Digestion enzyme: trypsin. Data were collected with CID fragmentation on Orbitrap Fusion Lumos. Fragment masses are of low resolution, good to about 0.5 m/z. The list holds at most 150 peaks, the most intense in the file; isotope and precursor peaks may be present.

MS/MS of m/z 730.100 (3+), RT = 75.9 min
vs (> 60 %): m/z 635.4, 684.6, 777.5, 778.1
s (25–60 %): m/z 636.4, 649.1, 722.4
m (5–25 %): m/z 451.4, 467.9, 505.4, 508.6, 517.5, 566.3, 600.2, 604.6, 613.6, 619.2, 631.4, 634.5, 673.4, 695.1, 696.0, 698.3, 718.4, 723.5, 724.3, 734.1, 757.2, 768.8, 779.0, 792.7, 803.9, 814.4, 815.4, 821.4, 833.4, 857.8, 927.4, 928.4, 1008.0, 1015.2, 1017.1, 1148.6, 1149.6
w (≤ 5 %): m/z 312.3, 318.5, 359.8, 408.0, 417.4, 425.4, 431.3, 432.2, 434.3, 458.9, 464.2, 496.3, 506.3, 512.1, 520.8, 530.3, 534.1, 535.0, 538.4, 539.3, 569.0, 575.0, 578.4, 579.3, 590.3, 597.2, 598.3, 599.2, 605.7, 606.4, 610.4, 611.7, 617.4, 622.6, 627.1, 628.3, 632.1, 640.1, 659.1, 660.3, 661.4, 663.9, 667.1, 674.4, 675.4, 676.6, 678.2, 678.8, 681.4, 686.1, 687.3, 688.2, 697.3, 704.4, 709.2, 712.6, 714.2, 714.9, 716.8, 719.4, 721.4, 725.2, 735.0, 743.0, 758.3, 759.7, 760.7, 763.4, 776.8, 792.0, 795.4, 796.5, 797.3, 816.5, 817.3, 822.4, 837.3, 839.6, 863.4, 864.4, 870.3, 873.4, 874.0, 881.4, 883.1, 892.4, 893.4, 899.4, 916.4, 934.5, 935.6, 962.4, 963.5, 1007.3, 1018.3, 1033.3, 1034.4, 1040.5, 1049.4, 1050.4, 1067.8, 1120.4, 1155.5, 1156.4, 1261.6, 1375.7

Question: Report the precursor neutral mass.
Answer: Multiplying (m/z − 1.00728) by 3 gives a neutral mass of 2187.278 Da.

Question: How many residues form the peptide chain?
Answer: 17 residues.

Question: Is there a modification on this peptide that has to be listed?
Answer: Yes. What should be reported: a TMTpro tag on the N-terminus and a TMTpro tag on K17.

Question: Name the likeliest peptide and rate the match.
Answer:
1. (+304.21)-TVPAPSPLSAAAVSPSK(+304.21) (99%)

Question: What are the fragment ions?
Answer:
434.3  y1-NH3
451.4  y1
505.4  b2
506.3  b2 isotope
538.4  y2
604.6  b10-H2O++
617.4  y3-H2O
635.4  y3
636.4  y3 isotope
649.1  b11++
673.4  b4
674.4  b4 isotope
684.6  b12++
722.4  y4
723.5  y4 isotope
734.1  b13++
777.5  b14++
821.4  y5
822.4  y5 isotope

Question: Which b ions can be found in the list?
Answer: b2, b4, b11, b12, b13 and b14.

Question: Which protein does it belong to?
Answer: Reticulon-4 (RTN4, Q9NQC3), residues 116 to 132.

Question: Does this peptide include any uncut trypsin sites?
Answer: No site was missed.